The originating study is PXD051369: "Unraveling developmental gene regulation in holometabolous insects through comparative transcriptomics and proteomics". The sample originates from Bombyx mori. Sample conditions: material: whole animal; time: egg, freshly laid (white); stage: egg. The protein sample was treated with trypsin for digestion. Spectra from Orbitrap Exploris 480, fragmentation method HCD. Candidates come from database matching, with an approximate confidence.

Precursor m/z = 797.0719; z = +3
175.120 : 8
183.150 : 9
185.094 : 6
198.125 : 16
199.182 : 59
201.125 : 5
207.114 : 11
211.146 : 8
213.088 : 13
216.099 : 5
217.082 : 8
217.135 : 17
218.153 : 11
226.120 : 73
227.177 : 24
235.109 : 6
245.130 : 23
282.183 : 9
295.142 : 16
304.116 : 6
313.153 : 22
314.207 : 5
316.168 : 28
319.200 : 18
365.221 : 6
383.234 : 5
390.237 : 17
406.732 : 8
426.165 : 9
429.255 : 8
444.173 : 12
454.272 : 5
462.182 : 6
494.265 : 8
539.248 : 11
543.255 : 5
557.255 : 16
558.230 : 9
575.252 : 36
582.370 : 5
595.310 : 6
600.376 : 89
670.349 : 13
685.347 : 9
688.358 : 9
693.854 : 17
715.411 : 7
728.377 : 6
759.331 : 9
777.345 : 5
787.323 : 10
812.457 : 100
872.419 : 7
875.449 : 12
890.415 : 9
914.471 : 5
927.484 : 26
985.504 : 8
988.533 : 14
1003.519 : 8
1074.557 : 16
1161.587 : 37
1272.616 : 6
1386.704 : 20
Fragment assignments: 183.150 -> int. PL-CO, 185.094 -> int. DP-CO, 198.125 -> int. PQ-CO, 199.182 -> a2, 201.125 -> y2-NH3, 207.114 -> int. SF-CO, 211.146 -> int. PL, 213.088 -> int. DP, 216.099 -> int. QS, 217.082 -> int. SE, 217.135 -> int. PF-CO, 218.153 -> y2, 226.120 -> int. PQ, 227.177 -> b2, 235.109 -> int. SF, 245.130 -> int. PF, 282.183 -> int. PLA, 295.142 -> int. PQS-H2O, 304.116 -> int. SES, 313.153 -> int. PQS, 314.207 -> b3, 316.168 -> int. PFA, 319.200 -> y3, 383.234 -> int. PLAT, 390.237 -> y4, 406.732 -> y8++, 454.272 -> int. PLATA, 494.265 -> int. PDPLA, 575.252 -> int. PQSFD, 582.370 -> y6-H2O, 595.310 -> int. PDPLAT, 600.376 -> y6, 670.349 -> b7-H2O, 685.347 -> y13-NH3++, 688.358 -> b7, 693.854 -> y13++, 715.411 -> y7, 812.457 -> y8, 914.471 -> b9-H2O, 927.484 -> y9, 985.504 -> b10-H2O, 1003.519 -> b10, 1074.557 -> y10, 1161.587 -> y11, 1272.616 -> y12-NH3, 1386.704 -> y13
Likeliest peptide: IISESGTPFAPQSFDPDPLATAK 99%
Modified residues: none; Formula: C108H165N25O36; Calculated mass: 2388.1849 Da; Precursor error: +3.7 ppm; Backbone bonds with an ion: 13 of 22; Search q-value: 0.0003; Source protein: Carboxylesterase type B domain-containing protein (A0A8R2ALI7); Position in protein: 223-245; Observed mass: 2388.194 Da